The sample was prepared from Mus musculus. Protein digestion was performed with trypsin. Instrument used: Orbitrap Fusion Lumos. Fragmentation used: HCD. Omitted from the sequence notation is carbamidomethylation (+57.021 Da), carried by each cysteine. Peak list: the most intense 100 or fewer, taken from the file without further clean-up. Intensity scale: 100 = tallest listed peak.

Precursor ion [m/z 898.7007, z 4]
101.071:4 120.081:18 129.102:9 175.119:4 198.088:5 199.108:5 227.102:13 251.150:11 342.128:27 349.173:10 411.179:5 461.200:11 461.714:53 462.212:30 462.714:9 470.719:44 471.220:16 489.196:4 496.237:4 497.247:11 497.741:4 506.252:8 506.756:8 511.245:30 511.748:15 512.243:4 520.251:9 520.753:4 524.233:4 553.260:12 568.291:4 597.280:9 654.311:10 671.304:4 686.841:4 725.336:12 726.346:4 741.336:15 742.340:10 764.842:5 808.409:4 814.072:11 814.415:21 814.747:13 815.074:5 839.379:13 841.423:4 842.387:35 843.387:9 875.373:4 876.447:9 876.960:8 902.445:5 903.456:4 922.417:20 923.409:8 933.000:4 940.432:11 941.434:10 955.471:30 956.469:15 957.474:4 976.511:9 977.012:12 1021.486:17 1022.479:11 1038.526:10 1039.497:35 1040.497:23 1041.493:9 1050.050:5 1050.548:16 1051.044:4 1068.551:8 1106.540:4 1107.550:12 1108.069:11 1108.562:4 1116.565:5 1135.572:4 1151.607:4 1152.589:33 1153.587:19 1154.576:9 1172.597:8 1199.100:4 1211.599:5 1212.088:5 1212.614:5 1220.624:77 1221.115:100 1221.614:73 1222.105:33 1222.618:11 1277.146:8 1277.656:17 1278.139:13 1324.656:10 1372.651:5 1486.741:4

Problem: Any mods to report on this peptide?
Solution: Negative.

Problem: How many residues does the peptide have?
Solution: Residues: 32.

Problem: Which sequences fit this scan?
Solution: IHCSVQNTVIPEDFSIADKIQQILTSTGFSDK
ID confidence: 99%

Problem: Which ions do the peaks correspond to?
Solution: 101.071 Imm-Q, 120.081 Imm-F, 129.102 y1-H2O, 199.108 int(PE-CO), 227.102 int(PE), 251.150 b2, 342.128 int(PED), 349.173 y3, 411.179 b3, 461.714 b8-H2O++, 462.212 b8-H2O++ isotope, 462.714 b8-H2O++ 2nd isotope, 470.719 b8++, 471.220 b8++ isotope, 489.196 int(PEDF), 496.237 y4, 511.245 b9-H2O++, 511.748 b9-H2O++ isotope, 520.251 b9++, 520.753 b9++ isotope, 553.260 y5, 568.291 b10-NH3++, 597.280 b5, 654.311 y6, 725.336 b6, 741.336 y7, 742.340 y7 isotope, 814.072 y22+++, 839.379 b7, 842.387 y8, 843.387 y8 isotope, 876.447 y16++, 922.417 b8-H2O, 923.409 b8-NH3, 933.000 y17++, 940.432 b8, 941.434 b8 isotope, 955.471 y9, 956.469 y9 isotope, 957.474 y9 2nd isotope, 976.511 y18++, 977.012 y18++ isotope, 1021.486 b9-H2O, 1039.497 b9, 1040.497 b9 isotope, 1041.493 b9 2nd isotope, 1050.050 y19++, 1050.548 y10-H2O, 1068.551 y10, 1107.550 y20++, 1135.572 b10-NH3, 1152.589 b10, 1153.587 b10 isotope, 1211.599 y22-H2O++, 1220.624 y22++, 1221.115 y22++ isotope, 1221.614 y22++ 2nd isotope, 1222.105 y22++ 3rd isotope, 1277.146 y23++, 1277.656 y23++ isotope, 1324.656 y12

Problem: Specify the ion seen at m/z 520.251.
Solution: The ion at m/z 520.251 is b9++, corresponding to the first 9 residues (IHCSVQNTV), charge 2+.

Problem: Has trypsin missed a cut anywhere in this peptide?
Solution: The chain stayed uncut after K19, which makes 1.

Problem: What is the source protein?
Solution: Dimethyladenosine transferase (Dimt1, Q9D0D4), residues 257 to 288.